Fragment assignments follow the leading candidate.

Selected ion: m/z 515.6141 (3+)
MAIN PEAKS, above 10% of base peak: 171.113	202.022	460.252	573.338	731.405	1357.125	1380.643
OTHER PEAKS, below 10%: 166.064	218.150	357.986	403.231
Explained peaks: 218.150 is y2 +AK, 403.231 is y4 +GQ, 460.252 is y5 +G, 573.338 is y6 +L, 731.405 is y8 +GT, 171.113 is b2 +VA
Peptide: VAKEVGTEGTLGGQAK
Match confidence: 90%
Chemical formula: C65H113N19O24
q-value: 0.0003
Order not shown by the fragments: V1-A2, K3-E8, G9-T10, G13-Q14, A15-K16

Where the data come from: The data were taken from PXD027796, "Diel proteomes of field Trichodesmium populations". Conditions of this sample: organism: Trichodesmium; material: colonies of mixed morphology; setting: open ocean surface, subtropical Atlantic; extract: SDS protein extract, tryptic digest. Digested with trypsin. MS/MS acquired on Q Exactive HF.